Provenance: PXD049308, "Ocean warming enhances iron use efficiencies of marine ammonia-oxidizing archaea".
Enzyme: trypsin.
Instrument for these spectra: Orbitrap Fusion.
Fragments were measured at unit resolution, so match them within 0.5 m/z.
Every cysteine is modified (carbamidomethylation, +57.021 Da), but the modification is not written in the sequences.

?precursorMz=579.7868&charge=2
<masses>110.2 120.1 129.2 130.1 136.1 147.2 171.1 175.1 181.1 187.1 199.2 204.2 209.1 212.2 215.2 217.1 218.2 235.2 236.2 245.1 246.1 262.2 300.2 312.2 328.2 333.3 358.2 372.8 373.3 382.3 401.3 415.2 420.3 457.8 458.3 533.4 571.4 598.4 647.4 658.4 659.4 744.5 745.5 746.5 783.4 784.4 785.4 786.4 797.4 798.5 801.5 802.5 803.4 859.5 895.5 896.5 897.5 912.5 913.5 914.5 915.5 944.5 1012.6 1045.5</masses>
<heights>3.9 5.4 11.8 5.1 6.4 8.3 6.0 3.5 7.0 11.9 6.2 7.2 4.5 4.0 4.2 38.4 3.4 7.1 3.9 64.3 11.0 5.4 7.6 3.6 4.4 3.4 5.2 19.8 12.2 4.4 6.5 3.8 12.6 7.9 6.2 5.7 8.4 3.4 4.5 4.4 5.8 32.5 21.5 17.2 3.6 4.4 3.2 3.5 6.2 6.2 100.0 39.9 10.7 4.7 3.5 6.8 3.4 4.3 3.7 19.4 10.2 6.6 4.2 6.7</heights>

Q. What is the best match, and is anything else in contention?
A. DEIGPNLSEGK
Assignment confidence: near certain

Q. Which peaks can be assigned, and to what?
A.
* 147.2 = y1
* 204.2 = y2
* 333.3 = y3
* 420.3 = y4
* 533.4 = y5
* 647.4 = y6
* 744.5 = y7
* 372.8 = y7^2
* 801.5 = y8
* 401.3 = y8^2
* 914.5 = y9
* 457.8 = y9^2
* 245.1 = b2
* 358.2 = b3
* 415.2 = b4
* 1012.6 = b10
* 129.2 = y1-18
* 187.1 = y2-17
* 783.4 = y8-18
* 784.4 = y8-17
* 896.5 = y9-18
* 217.1 = a2
* 598.4 = a6
* 798.5 = a8
* 802.5 = y8 M+1
* 915.5 = y9 M+1

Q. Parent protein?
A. Ketol-acid reductoisomerase (NADP(+)) (ilvC, A9A2E4), residues 92 to 102.

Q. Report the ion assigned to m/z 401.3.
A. m/z 401.3 is identified as y8^2, representing the last 8 residues (GPNLSEGK), charge 2+.

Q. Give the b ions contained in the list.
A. b2, b3, b4 and b10.

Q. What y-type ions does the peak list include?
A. y1, y2, y3, y4, y5, y6, y7, y8 and y9.